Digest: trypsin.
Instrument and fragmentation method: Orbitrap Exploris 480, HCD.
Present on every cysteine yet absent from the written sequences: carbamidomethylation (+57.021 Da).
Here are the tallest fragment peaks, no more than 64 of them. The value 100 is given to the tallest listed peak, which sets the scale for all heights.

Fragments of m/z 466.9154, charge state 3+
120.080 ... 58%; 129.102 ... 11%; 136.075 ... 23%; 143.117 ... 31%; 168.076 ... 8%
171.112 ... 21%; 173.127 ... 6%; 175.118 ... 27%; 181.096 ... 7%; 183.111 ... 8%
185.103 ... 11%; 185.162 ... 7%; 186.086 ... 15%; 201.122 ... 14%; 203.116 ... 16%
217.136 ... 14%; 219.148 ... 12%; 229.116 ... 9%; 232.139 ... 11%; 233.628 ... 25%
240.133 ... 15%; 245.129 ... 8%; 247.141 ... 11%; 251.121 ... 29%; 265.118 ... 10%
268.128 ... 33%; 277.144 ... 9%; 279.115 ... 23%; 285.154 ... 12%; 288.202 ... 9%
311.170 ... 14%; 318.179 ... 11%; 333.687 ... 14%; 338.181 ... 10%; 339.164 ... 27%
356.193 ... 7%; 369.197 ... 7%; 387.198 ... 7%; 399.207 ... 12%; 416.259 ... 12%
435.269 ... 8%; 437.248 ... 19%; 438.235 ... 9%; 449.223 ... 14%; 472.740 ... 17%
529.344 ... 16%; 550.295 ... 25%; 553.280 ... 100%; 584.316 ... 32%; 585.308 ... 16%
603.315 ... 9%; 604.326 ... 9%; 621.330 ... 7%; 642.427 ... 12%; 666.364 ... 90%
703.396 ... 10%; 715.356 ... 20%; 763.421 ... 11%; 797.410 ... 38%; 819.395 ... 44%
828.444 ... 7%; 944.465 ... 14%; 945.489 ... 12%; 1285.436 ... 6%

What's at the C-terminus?
Arginine, R.

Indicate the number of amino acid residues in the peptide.
It contains 13 residues.

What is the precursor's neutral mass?
The expression (m/z − 1.00728) × 3 evaluates to 1397.724 Da.

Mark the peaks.
y1	175.118
y2	232.139
y3	369.197
y3 2+	185.103
y4 2+	233.628
y5	553.280
y5 2+	277.144
y6	666.364
y6 2+	333.687
y7	797.410
y7 2+	399.207
y8	944.465
y8 2+	472.740
b2	186.086
b3	285.154
b4	356.193
y4-NH3	449.223
b2-H2O	168.076
b3-NH3	268.128
b4-H2O	338.181
b4-NH3	339.164
b5-H2O	437.248
b5-NH3	438.235
b6-H2O	584.316
b7-H2O	715.356
b8-H2O	828.444
internal VA-CO	143.117
internal VA	171.112
internal LS-CO	173.127
internal LS-H2O	183.111
internal LS	201.122
internal ML-CO	217.136
internal VF-CO	219.148
internal ML	245.129
internal VF	247.141
internal FM-CO	251.121
internal FM	279.115
internal AVF	318.179
Imm-F	120.080

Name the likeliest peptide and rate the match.
QGVAVFMLSPHGR
Reliability: almost certain

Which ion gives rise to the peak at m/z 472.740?
m/z 472.740 is due to y8 2+, that is, the last 8 residues (FMLSPHGR), charge 2+.